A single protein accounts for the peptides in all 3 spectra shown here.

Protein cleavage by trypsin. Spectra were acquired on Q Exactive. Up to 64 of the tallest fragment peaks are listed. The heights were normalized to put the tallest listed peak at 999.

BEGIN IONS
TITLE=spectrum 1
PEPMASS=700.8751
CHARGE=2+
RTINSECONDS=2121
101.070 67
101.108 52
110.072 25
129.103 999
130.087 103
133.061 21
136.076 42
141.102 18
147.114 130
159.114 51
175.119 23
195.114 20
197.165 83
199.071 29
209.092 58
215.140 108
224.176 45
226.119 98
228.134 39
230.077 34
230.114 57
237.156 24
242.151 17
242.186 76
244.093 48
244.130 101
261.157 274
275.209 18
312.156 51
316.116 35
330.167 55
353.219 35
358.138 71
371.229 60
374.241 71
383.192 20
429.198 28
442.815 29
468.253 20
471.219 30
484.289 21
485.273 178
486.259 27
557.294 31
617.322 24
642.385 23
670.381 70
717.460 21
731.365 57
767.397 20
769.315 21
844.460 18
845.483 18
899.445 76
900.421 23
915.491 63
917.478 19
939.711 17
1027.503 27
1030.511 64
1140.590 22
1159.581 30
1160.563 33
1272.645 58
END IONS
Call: KLEDALNDQINK 0.99
Fragment assignments: 147.114 is y1 | 261.157 is y2 | 374.241 is y3 | 617.322 is y5 | 731.365 is y6 | 844.460 is y7 | 915.491 is y8 | 1030.511 is y9 | 1159.581 is y10 | 1272.645 is y11 | 242.186 is b2 | 371.229 is b3 | 486.259 is b4 | 557.294 is b5 | 670.381 is b6 | 899.445 is b8 | 1027.503 is b9 | 1140.590 is b10 | 129.103 is y1-H2O | 130.087 is y1-NH3 | 244.130 is y2-NH3 | 484.289 is y4-H2O | 485.273 is y4-NH3 | 224.176 is b2-H2O | 353.219 is b3-H2O | 468.253 is b4-H2O | 767.397 is b7-NH3 | 101.108 is a1 | 642.385 is a6 | 228.134 is internal LN | 230.077 is internal ND | 242.151 is internal QI | 244.093 is internal DQ | 316.116 is internal EDA | 358.138 is internal NDQ | 429.198 is internal LEDA | 471.219 is internal LNDQ | 101.070 is imm(Q)

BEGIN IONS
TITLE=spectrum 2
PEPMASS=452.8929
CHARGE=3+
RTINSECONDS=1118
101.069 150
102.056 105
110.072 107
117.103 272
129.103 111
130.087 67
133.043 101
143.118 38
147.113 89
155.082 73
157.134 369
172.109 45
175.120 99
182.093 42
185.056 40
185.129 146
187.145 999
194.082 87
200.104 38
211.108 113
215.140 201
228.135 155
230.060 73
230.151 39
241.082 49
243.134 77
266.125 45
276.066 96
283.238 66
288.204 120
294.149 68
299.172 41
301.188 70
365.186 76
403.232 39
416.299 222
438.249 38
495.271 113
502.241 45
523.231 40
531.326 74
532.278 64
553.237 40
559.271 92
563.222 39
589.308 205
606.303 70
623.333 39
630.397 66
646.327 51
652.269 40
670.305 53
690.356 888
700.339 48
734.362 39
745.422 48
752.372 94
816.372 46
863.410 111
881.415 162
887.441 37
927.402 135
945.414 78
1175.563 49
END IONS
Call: VQALEEQGHAM[Oxidation]K 0.99
Fragment assignments: 147.113 is y1 | 294.149 is y2 | 365.186 is y3 | 502.241 is y4 | 559.271 is y5 | 816.372 is y7 | 945.414 is y8 | 228.135 is b2 | 299.172 is b3 | 129.103 is y1-H2O | 130.087 is y1-NH3 | 230.151 is y2-CH4SO | 301.188 is y3-CH4SO | 438.249 is y4-CH4SO | 495.271 is y5-CH4SO | 670.305 is y6-NH3 | 752.372 is y7-CH4SO | 881.415 is y8-CH4SO | 927.402 is y8-H2O | 211.108 is b2-NH3 | 102.056 is imm(E) | 110.072 is imm(H)

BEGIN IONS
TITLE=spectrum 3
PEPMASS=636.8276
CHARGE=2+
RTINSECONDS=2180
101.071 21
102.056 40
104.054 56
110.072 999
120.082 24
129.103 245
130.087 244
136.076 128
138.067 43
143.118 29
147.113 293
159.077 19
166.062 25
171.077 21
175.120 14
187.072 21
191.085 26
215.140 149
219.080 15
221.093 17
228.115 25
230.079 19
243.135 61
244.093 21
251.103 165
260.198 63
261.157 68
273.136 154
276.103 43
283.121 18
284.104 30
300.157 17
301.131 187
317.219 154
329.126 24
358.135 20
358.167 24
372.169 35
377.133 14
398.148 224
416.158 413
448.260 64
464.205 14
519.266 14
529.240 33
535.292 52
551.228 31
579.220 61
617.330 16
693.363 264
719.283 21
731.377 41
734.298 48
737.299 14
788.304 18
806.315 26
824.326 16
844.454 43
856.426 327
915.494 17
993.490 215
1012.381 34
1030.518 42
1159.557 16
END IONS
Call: LEDALNDQINK 0.99
Fragment assignments: 147.113 is y1 | 261.157 is y2 | 617.330 is y5 | 731.377 is y6 | 844.454 is y7 | 915.494 is y8 | 1030.518 is y9 | 1159.557 is y10 | 243.135 is b2 | 358.167 is b3 | 129.103 is y1-H2O | 130.087 is y1-NH3 | 300.157 is y5-H2O^2 | 215.140 is a2 | 101.071 is imm(Q) | 102.056 is imm(E)
Looks chimeric with: DYHYGTSMGLK, 2+, precursor 636.29. Ions: 260.198 is y2 | 317.219 is y3 | 416.158 is b3 | 448.260 is y4 | 535.292 is y5 | 579.220 is b4 | 693.363 is y7 | 824.326 is b7 | 856.426 is y8 | 993.490 is y9 | 1012.381 is b9

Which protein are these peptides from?
Ferritin (HMPREF9195_01445, A0AA87NSR1, Treponema medium).

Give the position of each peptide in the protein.
KLEDALNDQINK (5-16), LEDALNDQINK (6-16), VQALEEQGHAMK (45-56).

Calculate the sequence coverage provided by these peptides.
15% coverage, from 24 of 162 residues.